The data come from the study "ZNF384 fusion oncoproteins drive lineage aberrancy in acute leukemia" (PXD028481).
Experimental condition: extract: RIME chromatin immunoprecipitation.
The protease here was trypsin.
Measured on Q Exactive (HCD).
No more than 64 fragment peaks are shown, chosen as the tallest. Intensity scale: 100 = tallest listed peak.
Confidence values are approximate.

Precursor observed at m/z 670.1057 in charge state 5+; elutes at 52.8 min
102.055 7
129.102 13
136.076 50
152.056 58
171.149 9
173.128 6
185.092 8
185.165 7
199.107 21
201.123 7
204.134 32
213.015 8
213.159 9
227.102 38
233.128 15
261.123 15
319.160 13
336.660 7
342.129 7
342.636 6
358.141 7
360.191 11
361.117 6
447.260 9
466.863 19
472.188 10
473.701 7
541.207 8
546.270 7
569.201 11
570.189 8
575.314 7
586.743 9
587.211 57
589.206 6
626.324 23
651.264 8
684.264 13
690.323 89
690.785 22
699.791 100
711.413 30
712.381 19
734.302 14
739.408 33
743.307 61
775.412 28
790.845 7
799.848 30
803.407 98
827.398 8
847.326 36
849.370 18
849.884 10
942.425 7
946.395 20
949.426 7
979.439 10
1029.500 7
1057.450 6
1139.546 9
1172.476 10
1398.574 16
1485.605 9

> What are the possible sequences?
RM[Oxidation]LESGLPEMNDPYVLSPEDDDDHQKDGK
Confidence: 0.99

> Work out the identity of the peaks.
204.134 y2+; 319.160 y3+; 447.260 y4+; 575.314 y5+; 827.398 y7+; 942.425 y8+; 1057.450 y9+; 1172.476 y10+; 586.743 y10++; 651.264 y11++; 1398.574 y12+; 699.791 y12++; 466.863 y12+++; 1485.605 y13+; 743.307 y13++; 799.848 y14++; 979.439 y17++; 546.270 b4+; 690.323 b6+; 803.407 b7+; 1029.500 b9+; 129.102 y1-H2O+; 690.785 y12-H2O++; 734.302 y13-H2O++; 790.845 y14-H2O++; 626.324 b6-CH4SO+; 336.660 b6-H2O++; 739.408 b7-CH4SO+; 775.412 a7+; 173.128 internal LS-CO; 185.092 internal SP; 185.165 internal VL-CO; 199.107 internal PE-CO; 201.123 internal LS; 213.159 internal VL; 227.102 internal PE; 233.128 internal PY-CO; 261.123 internal PY; 342.129 internal PED; 358.141 internal PEM; 360.191 internal PYV; 361.117 internal MND; 472.188 internal PEMN; 587.211 internal PEMND; 684.264 internal PEMNDP; 102.055 immonium E; 136.076 immonium Y

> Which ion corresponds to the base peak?
Ion: y12++. m/z: 699.791. Corresponds to the last 12 residues (PEDDDDHQKDGK), charge 2+.

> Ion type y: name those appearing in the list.
y2, y3, y4, y5, y7, y8, y9, y10, y11, y12, y13, y14 and y17.

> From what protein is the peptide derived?
Zinc finger protein 384 (ZNF384, Q8TF68), residues 198 to 226.